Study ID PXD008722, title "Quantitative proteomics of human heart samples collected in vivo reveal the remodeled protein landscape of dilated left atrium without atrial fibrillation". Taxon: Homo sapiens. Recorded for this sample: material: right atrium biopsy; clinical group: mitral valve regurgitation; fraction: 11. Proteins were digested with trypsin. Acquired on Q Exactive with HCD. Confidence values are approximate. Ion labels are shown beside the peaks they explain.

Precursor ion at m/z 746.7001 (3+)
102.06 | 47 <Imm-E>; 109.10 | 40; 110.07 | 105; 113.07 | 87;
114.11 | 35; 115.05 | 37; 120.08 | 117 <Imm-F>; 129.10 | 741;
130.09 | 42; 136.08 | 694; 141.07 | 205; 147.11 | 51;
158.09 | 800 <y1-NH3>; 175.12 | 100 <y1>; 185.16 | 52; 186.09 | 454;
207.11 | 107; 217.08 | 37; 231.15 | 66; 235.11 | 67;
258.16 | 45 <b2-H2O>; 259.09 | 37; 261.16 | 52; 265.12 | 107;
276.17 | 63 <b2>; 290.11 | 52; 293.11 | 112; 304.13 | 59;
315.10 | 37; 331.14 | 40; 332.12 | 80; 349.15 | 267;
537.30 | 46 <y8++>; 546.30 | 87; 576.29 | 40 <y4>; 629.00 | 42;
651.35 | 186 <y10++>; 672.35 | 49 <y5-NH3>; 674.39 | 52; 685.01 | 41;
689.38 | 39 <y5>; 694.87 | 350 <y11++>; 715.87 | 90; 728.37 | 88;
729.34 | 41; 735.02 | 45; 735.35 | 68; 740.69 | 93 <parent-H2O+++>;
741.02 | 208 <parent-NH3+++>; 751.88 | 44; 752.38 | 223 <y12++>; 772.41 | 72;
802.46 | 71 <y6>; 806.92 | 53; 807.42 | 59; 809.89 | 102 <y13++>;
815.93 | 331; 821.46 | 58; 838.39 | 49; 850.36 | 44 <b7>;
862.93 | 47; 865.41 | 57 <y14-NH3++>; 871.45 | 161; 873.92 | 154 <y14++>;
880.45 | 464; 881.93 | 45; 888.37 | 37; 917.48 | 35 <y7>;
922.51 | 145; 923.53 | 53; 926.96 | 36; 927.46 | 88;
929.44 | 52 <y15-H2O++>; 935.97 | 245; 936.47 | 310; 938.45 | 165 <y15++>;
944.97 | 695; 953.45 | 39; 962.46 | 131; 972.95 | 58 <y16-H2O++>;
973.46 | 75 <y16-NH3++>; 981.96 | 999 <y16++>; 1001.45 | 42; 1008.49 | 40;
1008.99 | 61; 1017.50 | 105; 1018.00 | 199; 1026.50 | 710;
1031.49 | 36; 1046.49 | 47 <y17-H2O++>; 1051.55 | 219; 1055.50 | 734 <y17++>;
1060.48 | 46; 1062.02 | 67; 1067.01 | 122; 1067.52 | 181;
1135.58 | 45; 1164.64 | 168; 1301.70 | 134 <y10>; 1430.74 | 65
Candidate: KFSEQDDSVERDIILQC[+57.0215]R
Estimated confidence: 0.99
Modified residues: carbamidomethylation on C17; Precursor mass error: +1.7 ppm; Intensity explained: 35%; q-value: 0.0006; Precursor neutral mass: 2237.078 Da
Further peaks fit a co-eluting peptide: NAYEESLEHLETFKRENK (3+), giving y1 147.11, b2 186.09, y2 261.16, b3 349.15, y4 546.30, y5 674.39, y6 821.46, y7 922.51, y8 1051.55, y9 1164.64, y11 1430.74